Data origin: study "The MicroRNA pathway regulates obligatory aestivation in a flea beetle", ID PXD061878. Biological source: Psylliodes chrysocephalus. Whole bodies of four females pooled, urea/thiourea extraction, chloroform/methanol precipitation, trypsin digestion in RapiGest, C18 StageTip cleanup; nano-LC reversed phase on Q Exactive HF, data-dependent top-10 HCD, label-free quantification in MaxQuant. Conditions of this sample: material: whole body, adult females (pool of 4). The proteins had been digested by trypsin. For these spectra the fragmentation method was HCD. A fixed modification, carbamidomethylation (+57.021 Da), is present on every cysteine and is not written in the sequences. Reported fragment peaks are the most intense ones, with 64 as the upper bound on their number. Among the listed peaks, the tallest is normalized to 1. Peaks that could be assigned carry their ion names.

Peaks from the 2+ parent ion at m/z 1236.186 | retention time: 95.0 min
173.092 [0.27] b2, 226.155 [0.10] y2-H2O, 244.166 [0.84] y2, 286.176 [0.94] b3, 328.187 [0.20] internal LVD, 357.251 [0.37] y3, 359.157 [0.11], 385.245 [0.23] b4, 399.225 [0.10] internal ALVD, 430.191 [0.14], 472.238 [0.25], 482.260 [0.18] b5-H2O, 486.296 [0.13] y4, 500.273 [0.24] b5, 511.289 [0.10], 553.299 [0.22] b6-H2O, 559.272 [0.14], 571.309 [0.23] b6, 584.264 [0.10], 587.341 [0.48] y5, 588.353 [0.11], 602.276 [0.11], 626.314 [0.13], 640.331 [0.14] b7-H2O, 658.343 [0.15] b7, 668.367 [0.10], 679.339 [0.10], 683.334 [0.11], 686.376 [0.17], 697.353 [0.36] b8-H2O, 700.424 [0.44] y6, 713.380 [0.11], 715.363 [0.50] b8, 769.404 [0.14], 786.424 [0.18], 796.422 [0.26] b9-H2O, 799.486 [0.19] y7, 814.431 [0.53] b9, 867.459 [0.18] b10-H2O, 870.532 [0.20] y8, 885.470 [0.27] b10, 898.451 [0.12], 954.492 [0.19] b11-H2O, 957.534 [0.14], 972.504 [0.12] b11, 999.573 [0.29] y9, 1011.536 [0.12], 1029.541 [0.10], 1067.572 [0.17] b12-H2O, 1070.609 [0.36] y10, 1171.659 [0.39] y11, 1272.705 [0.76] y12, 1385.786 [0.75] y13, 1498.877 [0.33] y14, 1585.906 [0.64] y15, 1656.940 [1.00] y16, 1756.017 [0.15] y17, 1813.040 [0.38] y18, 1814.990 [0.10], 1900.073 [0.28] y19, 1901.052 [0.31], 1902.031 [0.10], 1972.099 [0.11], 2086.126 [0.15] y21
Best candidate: TALVDASGVASLLTTAEAVITEIPK picked at isotope +1
ID confidence: 99%
Not ruled out: n/a
Modified residues: none
Chemical formula: C109H188N26O38
Calculated mass: 2469.3578 Da
Matched intensity: 81%
Source protein: Heat shock protein 60 (PSYICH_LOCUS5793, A0A9P0CME0)
Protein's organism: Psylliodes chrysocephalus